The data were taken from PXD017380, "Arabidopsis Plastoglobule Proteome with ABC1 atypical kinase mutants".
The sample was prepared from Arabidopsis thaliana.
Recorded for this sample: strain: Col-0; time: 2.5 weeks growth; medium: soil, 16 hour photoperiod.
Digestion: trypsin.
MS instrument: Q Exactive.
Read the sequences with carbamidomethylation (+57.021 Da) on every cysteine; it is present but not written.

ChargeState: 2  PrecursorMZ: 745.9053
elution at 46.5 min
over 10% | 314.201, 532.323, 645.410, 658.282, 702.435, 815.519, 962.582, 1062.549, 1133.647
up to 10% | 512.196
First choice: EEVGNFLGLPIFR
How sure: 0.99
Modified residues: none
Molecular formula: C70H107N17O19
Calculated monoisotopic mass: 1489.7929 Da
Explained intensity: 83%
Bond coverage: 6 of 12
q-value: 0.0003
Precursor neutral mass: 1489.796 Da
Order not shown by the fragments: E1-V3, G4-N5, P10-R13
Assignments:
ion	m/z
b5-NH3	512.196
y4	532.323
y5	645.410
b6-H2O	658.282
y6	702.435
y7	815.519
y8	962.582
y10	1133.647